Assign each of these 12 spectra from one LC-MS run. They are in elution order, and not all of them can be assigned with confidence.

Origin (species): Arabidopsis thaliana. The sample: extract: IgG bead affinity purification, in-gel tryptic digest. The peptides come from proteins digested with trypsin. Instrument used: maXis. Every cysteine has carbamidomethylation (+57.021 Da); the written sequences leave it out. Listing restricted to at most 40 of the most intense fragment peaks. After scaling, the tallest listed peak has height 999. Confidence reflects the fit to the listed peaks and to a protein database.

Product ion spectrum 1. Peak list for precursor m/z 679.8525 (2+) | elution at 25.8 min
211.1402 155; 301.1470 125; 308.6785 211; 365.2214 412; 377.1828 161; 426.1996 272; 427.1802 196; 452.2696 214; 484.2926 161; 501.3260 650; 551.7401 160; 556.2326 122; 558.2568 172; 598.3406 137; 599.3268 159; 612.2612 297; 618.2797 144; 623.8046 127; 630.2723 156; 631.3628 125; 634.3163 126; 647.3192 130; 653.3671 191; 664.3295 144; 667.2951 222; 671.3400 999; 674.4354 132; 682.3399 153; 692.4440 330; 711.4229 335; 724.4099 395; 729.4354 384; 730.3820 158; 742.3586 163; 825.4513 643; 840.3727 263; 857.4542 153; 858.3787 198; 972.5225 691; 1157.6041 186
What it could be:
1. AEGQFTAEHVIR selected as M+1 80%
Annotation: y5 (653.3671); y6 (724.4099); y7 (825.4513); y8 (972.5225); y10 (1157.6041); internal QFT (377.1828)

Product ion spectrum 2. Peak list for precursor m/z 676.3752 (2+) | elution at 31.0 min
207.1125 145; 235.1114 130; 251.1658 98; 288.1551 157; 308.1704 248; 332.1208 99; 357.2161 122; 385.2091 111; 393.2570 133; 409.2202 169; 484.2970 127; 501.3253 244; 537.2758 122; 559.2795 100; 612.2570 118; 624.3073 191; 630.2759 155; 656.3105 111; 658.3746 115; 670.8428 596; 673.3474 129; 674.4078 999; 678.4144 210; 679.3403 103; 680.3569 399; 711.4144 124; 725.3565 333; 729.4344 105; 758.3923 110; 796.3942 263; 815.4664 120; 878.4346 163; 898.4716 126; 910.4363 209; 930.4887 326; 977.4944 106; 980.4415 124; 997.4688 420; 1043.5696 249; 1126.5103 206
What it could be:
1. LGHIDADGVVQVK selected as M+1 80%
Annotation: y8 (815.4664); y9 (930.4887); y10 (1043.5696); b3 (308.1704); b9 (878.4346); b10 (977.4944); y3-NH3 (357.2161)

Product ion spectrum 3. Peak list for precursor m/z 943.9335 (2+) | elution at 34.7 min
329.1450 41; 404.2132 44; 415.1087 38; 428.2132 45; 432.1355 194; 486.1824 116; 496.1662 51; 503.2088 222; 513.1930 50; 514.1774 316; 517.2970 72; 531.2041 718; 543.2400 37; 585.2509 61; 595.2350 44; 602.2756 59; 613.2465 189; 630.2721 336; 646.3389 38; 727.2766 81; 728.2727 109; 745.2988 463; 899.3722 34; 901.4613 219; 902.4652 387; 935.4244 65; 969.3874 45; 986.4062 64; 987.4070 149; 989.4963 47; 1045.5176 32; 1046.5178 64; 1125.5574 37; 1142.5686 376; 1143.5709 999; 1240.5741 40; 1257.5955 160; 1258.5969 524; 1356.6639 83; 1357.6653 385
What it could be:
1. SDDNVVDPM(ox)NYSGTKVK selected as M+2 70%
Annotation: b4 (432.1355); b5 (531.2041); b6 (630.2721); b7 (745.2988); b4-NH3 (415.1087); b5-H2O (513.1930); b5-NH3 (514.1774); b6-NH3 (613.2465); b7-H2O (727.2766); b7-NH3 (728.2727); a5 (503.2088); a6 (602.2756); internal DNV (329.1450); internal DNVV (428.2132)

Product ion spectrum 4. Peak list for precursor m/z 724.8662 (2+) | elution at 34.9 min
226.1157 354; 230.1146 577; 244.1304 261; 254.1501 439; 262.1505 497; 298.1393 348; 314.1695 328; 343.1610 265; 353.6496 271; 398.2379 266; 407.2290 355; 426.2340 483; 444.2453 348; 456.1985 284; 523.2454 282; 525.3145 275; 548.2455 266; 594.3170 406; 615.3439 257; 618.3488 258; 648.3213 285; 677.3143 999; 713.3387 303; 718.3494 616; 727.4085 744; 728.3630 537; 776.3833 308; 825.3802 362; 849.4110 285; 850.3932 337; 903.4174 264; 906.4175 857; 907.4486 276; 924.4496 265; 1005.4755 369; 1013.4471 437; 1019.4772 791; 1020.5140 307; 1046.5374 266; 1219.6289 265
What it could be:
1. ATATVVPQHWQPN 75%
Annotation: y2 (230.1146); y7 (906.4175); y8 (1005.4755); b3 (244.1304); b5 (444.2453); b11 (1219.6289); b3-H2O (226.1157); b5-H2O (426.2340); internal PQHWQ (677.3143)

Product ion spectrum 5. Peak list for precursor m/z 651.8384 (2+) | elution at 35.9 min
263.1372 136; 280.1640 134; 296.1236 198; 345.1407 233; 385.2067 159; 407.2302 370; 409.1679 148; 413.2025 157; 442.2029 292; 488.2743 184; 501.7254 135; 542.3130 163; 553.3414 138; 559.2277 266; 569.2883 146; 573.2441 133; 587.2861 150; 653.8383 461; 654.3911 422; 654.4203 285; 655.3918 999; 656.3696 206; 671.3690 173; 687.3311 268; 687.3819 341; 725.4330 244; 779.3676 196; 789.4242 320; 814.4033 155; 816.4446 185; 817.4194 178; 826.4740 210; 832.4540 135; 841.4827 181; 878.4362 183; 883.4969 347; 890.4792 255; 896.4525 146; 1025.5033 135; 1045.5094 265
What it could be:
1. PSEVTPSM(ox)LGLR 60%
Annotation: y7 (789.4242); y8 (890.4792); b4 (413.2025); y7-CH4SO (725.4330); y8-CH4SO (826.4740); b3-H2O (296.1236); a4 (385.2067)

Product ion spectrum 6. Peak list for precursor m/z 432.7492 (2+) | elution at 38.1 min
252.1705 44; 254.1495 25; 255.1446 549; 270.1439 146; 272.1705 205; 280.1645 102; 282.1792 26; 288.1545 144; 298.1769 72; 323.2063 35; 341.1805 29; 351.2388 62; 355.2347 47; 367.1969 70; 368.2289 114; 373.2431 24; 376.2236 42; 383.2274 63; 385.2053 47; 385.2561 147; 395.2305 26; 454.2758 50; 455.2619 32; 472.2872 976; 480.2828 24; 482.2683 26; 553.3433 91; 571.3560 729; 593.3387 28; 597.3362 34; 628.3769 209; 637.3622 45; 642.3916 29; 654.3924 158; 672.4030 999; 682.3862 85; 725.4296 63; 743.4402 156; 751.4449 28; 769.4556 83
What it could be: unidentified

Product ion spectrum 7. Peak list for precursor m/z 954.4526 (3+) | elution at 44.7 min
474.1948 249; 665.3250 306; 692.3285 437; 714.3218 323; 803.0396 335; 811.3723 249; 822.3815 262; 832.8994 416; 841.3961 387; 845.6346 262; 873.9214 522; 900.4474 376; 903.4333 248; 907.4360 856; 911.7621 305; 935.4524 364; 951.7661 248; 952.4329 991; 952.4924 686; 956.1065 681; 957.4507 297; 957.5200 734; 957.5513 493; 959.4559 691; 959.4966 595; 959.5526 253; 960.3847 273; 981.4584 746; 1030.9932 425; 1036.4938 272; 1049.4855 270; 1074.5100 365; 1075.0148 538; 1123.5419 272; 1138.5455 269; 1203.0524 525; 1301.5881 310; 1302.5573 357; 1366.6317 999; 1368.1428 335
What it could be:
1. LDDLEGASVNTN(deam)GVFPSTNHSAISDTAK 20%
2. LDDLEGASVNTNGVFPSTN(deam)HSAISDTAK 15%
These differ only in where the modification sits.
Annotation under the best match: y17 2+ (873.9214); y19 2+ (981.4584); y20 2+ (1030.9932); y21 2+ (1074.5100); y23 2+ (1138.5455); y24 2+ (1203.0524); b7 (714.3218); b9 (900.4474); y21 2+ isotope (1075.0148)

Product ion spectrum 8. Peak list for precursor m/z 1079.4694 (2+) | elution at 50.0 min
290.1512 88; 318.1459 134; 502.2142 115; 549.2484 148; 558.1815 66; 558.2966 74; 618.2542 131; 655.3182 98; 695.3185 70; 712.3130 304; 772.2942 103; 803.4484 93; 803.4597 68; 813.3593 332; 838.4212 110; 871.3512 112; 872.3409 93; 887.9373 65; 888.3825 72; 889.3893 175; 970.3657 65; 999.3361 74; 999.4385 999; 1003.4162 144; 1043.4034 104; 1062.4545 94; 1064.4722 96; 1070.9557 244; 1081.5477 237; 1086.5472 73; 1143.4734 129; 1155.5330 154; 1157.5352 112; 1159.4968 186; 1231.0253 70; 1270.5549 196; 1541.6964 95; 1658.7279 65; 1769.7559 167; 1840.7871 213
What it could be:
1. (+26)-QYANDNGVDGVWTYDDATK 85%
Bonds covered: 9 of 18
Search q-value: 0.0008
From protein: Immunoglobulin G-binding protein G (spg, P06654)
Annotation: y5 (549.2484); y6 (712.3130); y7 (813.3593); y8 (999.4385); y10 (1155.5330); y11 (1270.5549); y16 (1769.7559); y17 (1840.7871); b2 (318.1459); b5 (618.2542); b8 (888.3825); b9 (1003.4162); b11 (1159.4968); b7-NH3 (772.2942); b8-NH3 (871.3512); b10-NH3 (1043.4034); a2 (290.1512); precursor-NH3 2+ (1070.9557)

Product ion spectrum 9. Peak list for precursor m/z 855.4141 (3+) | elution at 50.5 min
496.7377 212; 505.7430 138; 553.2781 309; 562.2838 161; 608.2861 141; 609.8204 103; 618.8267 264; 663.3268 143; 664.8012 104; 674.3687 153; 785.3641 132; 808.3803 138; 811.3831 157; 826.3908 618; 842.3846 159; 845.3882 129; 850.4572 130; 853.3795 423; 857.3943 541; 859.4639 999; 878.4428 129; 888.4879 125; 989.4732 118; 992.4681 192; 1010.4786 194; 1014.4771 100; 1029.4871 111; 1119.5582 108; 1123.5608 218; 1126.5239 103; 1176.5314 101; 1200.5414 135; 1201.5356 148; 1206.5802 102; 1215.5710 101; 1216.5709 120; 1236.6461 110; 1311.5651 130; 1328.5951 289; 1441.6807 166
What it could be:
1. FVEENYPLPEQPEPLSEDDSVK selected as M+3 60%
2. ASVRGGGSLHNSLKEFEHFMM(ox)TL 5%
The evidence is split between these peptides.
Annotation under the best match: y9 (989.4732); y11 (1215.5710); y11 2+ (608.2861); y14 2+ (785.3641); b8 (992.4681); b10-H2O (1200.5414); b10-NH3 (1201.5356); y11 isotope (1216.5709)

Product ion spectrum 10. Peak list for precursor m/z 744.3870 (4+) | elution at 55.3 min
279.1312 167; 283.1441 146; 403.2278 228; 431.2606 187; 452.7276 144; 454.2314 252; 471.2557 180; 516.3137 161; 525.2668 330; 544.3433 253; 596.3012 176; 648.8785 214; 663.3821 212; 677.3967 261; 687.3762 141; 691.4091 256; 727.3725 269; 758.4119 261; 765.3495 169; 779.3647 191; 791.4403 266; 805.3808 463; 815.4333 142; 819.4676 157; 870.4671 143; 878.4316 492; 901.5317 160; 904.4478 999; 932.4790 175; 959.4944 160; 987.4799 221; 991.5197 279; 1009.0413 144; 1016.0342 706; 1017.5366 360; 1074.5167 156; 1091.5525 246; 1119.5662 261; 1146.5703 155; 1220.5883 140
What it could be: no reliable match

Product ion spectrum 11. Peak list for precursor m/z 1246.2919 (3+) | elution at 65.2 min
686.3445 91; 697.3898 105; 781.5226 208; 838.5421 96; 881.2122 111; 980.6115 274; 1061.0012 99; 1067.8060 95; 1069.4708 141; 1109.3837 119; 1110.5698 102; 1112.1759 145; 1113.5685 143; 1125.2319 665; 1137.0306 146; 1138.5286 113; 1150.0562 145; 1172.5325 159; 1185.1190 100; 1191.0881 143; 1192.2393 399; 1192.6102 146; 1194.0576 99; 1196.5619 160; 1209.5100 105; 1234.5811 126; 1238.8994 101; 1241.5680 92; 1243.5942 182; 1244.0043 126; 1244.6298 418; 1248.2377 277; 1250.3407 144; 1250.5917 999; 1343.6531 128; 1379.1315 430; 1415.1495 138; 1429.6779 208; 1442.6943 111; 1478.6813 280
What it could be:
1. IIGSLIALGAAPGTLTDPNPDFPSGSTPSDLAYAN(deam)GHK 35%
Annotation: y27 2+ (1379.1315); y30 2+ (1478.6813); b8 (781.5226); b9 (838.5421); b11 (980.6115)

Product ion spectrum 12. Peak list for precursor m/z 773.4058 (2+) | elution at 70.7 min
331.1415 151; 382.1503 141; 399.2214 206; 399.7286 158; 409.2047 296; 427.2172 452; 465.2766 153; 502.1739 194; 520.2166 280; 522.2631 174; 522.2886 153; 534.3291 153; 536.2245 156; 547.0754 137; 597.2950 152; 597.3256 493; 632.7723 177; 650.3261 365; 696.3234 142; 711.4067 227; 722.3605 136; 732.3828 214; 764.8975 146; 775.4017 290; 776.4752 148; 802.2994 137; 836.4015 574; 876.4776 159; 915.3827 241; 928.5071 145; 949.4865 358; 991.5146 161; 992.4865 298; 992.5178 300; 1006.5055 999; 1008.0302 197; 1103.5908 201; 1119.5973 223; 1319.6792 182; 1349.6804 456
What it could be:
1. (+26)-VATELGLWQEAFR 85%
Bonds covered: 7 of 12
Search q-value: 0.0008
Annotation: y4 (522.2631); y5 (650.3261); y6 (836.4015); y7 (949.4865); y8 (1006.5055); y9 (1119.5973); y11 (1349.6804); b4 (427.2172); b6 (597.3256); b4-H2O (409.2047); b5-H2O (522.2886); a4 (399.2214); precursor-NH3 2+ (764.8975)